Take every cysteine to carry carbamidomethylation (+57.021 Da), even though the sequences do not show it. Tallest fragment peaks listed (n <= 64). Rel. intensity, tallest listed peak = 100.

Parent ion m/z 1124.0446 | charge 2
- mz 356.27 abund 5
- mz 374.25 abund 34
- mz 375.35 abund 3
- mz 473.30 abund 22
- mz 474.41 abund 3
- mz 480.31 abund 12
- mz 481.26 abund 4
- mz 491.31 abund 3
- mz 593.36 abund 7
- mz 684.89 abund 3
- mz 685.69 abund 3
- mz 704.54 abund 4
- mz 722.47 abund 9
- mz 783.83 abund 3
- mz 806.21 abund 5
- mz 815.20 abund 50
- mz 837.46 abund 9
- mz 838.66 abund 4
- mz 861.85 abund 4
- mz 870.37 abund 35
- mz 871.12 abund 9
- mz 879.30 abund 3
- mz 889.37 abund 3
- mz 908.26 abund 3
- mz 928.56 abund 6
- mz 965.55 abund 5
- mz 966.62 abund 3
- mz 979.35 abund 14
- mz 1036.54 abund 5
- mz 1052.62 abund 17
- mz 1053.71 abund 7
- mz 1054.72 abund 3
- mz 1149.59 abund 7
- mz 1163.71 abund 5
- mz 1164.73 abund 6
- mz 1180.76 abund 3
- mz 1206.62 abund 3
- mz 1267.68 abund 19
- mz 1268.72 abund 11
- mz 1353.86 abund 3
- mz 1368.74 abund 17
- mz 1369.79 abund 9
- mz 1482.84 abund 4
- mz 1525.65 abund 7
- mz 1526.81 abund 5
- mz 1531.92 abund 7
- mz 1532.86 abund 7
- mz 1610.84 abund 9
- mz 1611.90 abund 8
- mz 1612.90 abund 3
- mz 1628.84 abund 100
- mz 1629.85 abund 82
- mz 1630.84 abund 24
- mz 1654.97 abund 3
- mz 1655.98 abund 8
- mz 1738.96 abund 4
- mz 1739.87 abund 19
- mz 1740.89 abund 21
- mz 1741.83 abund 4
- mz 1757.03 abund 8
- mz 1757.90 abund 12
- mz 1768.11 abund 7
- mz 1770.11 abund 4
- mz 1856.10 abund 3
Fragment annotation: 480.31 is y(4), 593.36 is y(5), 722.47 is y(6), 837.46 is y(7), 965.55 is y(8), 1052.62 is y(9), 1180.76 is y(10), 1267.68 is y(11), 1368.74 is y(12), 684.89 is y(12)++, 1531.92 is y(13), 1628.84 is y(14), 815.20 is y(14)++, 1757.03 is y(15), 1856.10 is y(16), 928.56 is y(16)++, 979.35 is y(17)++, 491.31 is b(4), 1525.65 is b(13), 1654.97 is b(14), 704.54 is y(6)-H2O, 1163.71 is y(10)-NH3, 1610.84 is y(14)-H2O, 1738.96 is y(15)-H2O, 374.25 is b(3)-H2O, 473.30 is b(4)-H2O, 1739.87 is y(15)-NH3 or a(15), 375.35 is b(3)-H2O M+1, 474.41 is b(4)-H2O M+1, 481.26 is y(4) M+1, 838.66 is y(7) M+1, 966.62 is y(8) M+1, 1053.71 is y(9) M+1, 1268.72 is y(11) M+1, 1369.79 is y(12) M+1, 1526.81 is b(13) M+1, 1532.86 is y(13) M+1, 1611.90 is y(14)-H2O M+1, 1629.85 is y(14) M+1
Putative IDs:
  [Formyl]-YVTVQPYTSQSKDEIGFEK - 80%
Precursor neutral mass: 2246.075 Da

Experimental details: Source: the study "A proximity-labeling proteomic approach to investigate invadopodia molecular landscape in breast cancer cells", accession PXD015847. Organism of origin: Homo sapiens. Cleavage enzyme: trypsin. Run on LTQ Orbitrap Velos. Fragments were measured at unit resolution, so match them within 0.5 m/z.